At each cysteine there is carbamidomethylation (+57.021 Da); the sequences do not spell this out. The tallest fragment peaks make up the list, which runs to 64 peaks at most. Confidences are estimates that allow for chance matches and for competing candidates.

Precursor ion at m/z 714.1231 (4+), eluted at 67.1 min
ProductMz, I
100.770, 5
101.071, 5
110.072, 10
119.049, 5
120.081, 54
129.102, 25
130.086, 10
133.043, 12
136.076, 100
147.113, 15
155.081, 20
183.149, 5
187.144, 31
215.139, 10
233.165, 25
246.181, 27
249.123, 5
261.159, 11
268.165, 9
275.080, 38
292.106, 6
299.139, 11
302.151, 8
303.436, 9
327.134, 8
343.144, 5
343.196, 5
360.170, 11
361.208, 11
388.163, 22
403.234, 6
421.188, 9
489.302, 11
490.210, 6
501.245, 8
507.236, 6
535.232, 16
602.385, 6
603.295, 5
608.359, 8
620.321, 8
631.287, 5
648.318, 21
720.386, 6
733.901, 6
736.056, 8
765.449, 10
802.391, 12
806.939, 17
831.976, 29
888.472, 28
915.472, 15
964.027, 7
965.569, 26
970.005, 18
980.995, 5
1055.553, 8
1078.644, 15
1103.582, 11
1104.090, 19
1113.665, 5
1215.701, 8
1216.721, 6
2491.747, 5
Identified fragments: 147.113 is y1, 246.181 is y2, 361.208 is y3, 489.302 is y4, 602.385 is y5, 765.449 is y6, 965.569 is y8, 1078.644 is y9, 1215.701 is y10, 608.359 is y10(2+), 806.939 is y13(2+), 888.472 is y14(2+), 970.005 is y15(2+), 1103.582 is y18(2+), 736.056 is y18(3+), 261.159 is b2, 421.188 is b3, 535.232 is b4, 648.318 is b5, 802.391 is b7, 915.472 is b8, 129.102 is y1-H2O, 130.086 is y1-NH3, 343.196 is y3-H2O, 631.287 is b5-NH3, 233.165 is a2, 507.236 is a4, 620.321 is a5, 155.081 is internal PG, 187.144 is internal IT-CO, 215.139 is internal IT, 268.165 is internal IPG, 275.080 is internal CN, 299.139 is internal YY-CO, 327.134 is internal YY, 388.163 is internal LCN, 501.245 is internal LCNI, 110.072 is immonium H, 120.081 is immonium F, 133.043 is immonium C(cam), 136.076 is immonium Y, 1104.090 is y18(2+) M+1
Peptide matches:
1. FLCNIPGLYYFSYHITVYLKDVK: 99%
Formula: C139H201N29O34S | Calculated mass: 2852.4611 Da | Share of listed intensity explained: 82% | Backbone bonds with an ion: 17 of 22 | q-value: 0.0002 | Stretches of unproven order: F1-L2, P6-G7, F11-Y13, T16-V17

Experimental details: Cleaved with trypsin. The peptides were measured on Q Exactive HF-X.